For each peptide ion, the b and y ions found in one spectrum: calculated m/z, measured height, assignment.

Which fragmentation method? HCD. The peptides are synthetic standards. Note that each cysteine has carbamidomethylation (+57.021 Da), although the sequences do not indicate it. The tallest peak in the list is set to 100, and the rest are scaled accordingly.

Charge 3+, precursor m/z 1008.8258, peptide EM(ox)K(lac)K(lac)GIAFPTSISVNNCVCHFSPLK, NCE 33
147.113	36	y1
260.197	11	y2
277.085	43	b2
357.250	100	y3
444.282	86	y4
477.201	29	b3
591.350	41	y5
677.317	17	b4
728.409	51	y6
847.423	27	b6
882.448	14	b15++
918.460	27	b7
1065.529	23	b8
1261.582	38	y10
1263.629	10	b10
1375.625	52	y11

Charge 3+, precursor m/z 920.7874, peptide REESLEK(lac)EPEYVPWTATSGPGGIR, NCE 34
175.119	11	y1
288.203	2	y2
472.738	3	b7++
499.299	5	y5
537.259	2	b8++
556.320	8	y6
600.312	8	y12++
615.310	4	b5
643.352	8	y7
650.307	3	b10++
731.838	2	b11++
744.352	9	b6
744.400	9	y8
815.437	14	y9
916.485	31	y10
944.468	14	b7
1059.505	2	b17++
1073.511	51	b8
1073.526	51	y19++
1102.564	12	y11
1199.617	100	y12
1298.685	6	y13
1299.606	20	b10
1461.749	2	y14
1462.670	10	b11
1561.738	18	b12
1687.844	2	y16

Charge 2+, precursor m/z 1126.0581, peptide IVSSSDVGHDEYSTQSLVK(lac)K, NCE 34
147.113	12	y1
213.160	20	b2
300.192	20	b3
347.229	100	y2
446.297	20	y3
559.381	5	y4
589.283	12	b6
646.413	8	y5
875.520	5	y7
882.432	7	b9
962.552	5	y8
997.458	8	b10
1289.564	7	b12
1369.685	8	y11

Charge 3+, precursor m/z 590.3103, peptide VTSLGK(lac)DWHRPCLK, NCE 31
147.113	31	y1
201.123	100	b2
260.197	13	y2
288.155	12	b3
401.239	1	b4
458.261	5	b5
656.335	1	y9++
675.352	16	b11++
773.404	3	b7
835.428	4	y13++
1111.547	1	y8
1368.684	1	y10